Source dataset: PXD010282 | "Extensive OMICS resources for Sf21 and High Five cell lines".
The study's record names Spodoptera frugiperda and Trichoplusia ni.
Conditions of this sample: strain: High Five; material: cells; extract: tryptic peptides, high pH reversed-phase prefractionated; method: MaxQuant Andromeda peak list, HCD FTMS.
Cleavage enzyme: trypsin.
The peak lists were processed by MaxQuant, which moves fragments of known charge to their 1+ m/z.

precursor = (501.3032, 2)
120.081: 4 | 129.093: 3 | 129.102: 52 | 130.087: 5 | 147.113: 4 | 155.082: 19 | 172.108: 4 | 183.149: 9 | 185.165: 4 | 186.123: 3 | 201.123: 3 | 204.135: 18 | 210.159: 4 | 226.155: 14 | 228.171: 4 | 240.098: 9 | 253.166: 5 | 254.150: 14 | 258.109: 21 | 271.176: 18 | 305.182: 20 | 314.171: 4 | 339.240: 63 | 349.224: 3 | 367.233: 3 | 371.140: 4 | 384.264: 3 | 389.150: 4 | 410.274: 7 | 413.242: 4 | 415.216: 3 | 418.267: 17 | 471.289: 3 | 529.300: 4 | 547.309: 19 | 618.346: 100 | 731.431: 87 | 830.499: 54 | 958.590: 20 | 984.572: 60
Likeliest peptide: [Carbamyl]-KVIAELTGK, probability 90%
PTMs: carbamylation on the N-terminus; Theoretical neutral mass: 1000.5917 Da; Mass error: +0.2 ppm; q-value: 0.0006; Protein match: Large ribosomal subunit protein P2 (LOC113502816, A0A7E5WJL7); Protein positions: 41-49; Organism: Trichoplusia ni; Measured neutral mass: 1000.592 Da; Order not shown by the fragments: none
Labelled peaks:
mz,ion
147.113,y1
204.135,y2
305.182,y3
418.267,y4
547.309,y5
618.346,y6
731.431,y7
830.499,y8
172.108,b1
271.176,b2
384.264,b3
129.102,y1-H2O
130.087,y1-NH3
186.123,y2-H2O
201.123,y4-NH3^2+
529.300,y5-H2O
253.166,b2-H2O
254.150,b2-NH3
367.233,b3-NH3
314.171,int IAE
413.242,int VIAE
415.216,int AELT